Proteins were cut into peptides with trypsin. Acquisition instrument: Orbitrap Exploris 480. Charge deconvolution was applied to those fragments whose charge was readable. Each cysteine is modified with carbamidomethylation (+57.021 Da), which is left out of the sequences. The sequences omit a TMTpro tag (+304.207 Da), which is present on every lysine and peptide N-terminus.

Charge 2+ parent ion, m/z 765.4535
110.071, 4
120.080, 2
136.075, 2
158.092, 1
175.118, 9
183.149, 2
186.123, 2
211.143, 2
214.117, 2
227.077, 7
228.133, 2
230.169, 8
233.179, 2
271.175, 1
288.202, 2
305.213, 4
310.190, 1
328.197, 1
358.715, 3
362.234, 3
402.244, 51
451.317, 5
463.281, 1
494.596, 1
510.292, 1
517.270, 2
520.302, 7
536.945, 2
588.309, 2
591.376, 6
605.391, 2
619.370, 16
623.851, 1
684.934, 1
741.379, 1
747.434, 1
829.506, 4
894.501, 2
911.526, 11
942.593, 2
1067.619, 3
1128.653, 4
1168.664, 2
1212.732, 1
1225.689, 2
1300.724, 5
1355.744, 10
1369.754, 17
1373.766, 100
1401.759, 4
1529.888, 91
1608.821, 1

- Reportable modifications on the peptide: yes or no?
  No modifications to list.

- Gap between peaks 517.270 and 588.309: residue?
  The gap amounts to 71.039; the matching residue is alanine (A) at residue mass 71.037.

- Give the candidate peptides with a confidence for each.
  GTGVPLIADGGIR, 99%

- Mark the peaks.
  158.092,y1-NH3
175.118,y1
228.133,internal GGI
271.175,y2-NH3
288.202,y2
305.213,intact tag
328.197,y3-NH3
362.234,b1
402.244,y4
463.281,b2
510.292,internal PLIAD
517.270,y5
520.302,b3
588.309,y6
591.376,a4
619.370,b4
829.506,b6
894.501,y9-NH3
911.526,y9
942.593,b7
1067.619,y11
1128.653,b9
1168.664,y12
1529.888,precursor

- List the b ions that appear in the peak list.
  b1, b2, b3, b4, b6, b7 and b9.

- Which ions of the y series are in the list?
  y1, y2, y4, y5, y6, y9, y11 and y12.